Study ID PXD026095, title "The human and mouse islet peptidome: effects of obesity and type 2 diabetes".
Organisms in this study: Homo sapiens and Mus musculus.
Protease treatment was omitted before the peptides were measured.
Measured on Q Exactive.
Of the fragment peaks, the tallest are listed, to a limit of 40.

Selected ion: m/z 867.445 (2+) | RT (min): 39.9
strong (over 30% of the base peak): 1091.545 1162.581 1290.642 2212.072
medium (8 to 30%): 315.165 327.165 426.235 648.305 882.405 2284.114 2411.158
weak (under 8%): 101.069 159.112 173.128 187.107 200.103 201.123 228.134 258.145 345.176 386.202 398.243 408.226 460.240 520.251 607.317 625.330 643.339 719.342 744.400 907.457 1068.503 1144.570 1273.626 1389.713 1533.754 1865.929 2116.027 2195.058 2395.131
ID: SLGSVQAPSYGARPVSSA (almost certain)
Modifications: none | Formula: C74H120N22O26 | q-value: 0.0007 | Source protein: Keratin, type I cytoskeletal 18 (KRT18, P05783) | Location: 15-32 | Organism: Homo sapiens | Residues whose order the peaks leave open: S1-L2, P8-S9, G11-R13, P14-A18
Fragment ions:
y11+ 1091.545
y12+ 1162.581
y13+ 1290.642
internal-SVQ 315.165
b4-H2O+ 327.165
b5-H2O+ 426.235
internal-SV-CO 159.112
y8+ 744.400
a2+ 173.128
b7-H2O+ 625.330
internal-SV 187.107
y13-NH3+ 1273.626
y14+ 1389.713
internal-SVQA 386.202
b2+ 201.123
internal-QA 200.103
Q immonium 101.069
b7+ 643.339
y16+ 1533.754
b4+ 345.176
y9+ 907.457
y12-H2O+ 1144.570
internal-VQ 228.134
b3+ 258.145
y5+ 460.240